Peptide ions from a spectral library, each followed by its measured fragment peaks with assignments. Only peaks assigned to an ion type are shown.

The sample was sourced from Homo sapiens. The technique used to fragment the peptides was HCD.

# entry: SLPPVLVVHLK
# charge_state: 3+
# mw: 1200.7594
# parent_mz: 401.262
(201.123 211) <b2>,
(242.186 26) <y2-H2O>,
(260.196 192) <y2>,
(294.181 116) <internal PPV>,
(298.176 26) <b3>,
(302.204 62) <y8+++>,
(310.212 74) <internal PVL>,
(334.555 347) <y9+++>,
(336.202 25) <internal VVH>,
(350.219 31) <internal VHL>,
(397.255 217) <y3>,
(407.265 166) <internal LPPV>,
(409.281 32) <internal PVLV>,
(449.287 84) <internal LVVH>,
(452.802 423) <y8++>,
(496.323 216) <y4>,
(501.328 1000) <y9++>,
(508.352 24) <internal PVLVV>,
(595.393 146) <y5>,
(605.403 247) <internal PPVLVV>,
(645.407 71) <internal PVLVVH>,
(708.475 576) <y6>,
(807.550 182) <y7>,
(904.595 299) <y8>
Chance of being right: 99%

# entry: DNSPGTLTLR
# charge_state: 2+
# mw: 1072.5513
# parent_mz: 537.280
(155.082 48) <internal PG>,
(157.097 39) <internal SP-CO>,
(158.092 20) <y1-NH3>,
(175.119 135) <y1>,
(185.092 33) <internal SP>,
(187.144 25) <internal TL-CO>,
(202.082 78) <a2>,
(212.067 172) <b2-H2O>,
(213.051 161) <b2-NH3>,
(215.139 21) <internal TL>,
(230.077 568) <b2>,
(238.119 29) <internal PGT-H2O>,
(256.129 40) <internal PGT>,
(271.176 19) <y2-NH3>,
(288.203 55) <y2>,
(289.114 31) <a3>,
(293.190 50) <y5-H2O++>,
(299.098 70) <b3-H2O>,
(317.109 94) <b3>,
(321.699 19) <y6-H2O++>,
(369.216 35) <internal PGTL>,
(370.227 190) <y7-H2O++>,
(372.223 23) <y3-NH3>,
(379.232 257) <y7++>,
(389.251 190) <y3>,
(413.743 78) <y8-H2O++>,
(422.749 24) <y8++>,
(502.335 201) <y4>,
(585.373 22) <y5-H2O>,
(603.383 361) <y5>,
(642.395 90) <y6-H2O>,
(660.404 514) <y6>,
(739.447 53) <y7-H2O>,
(757.457 1000) <y7>,
(826.483 26) <y8-H2O>,
(844.489 162) <y8>
Chance of being right: 90%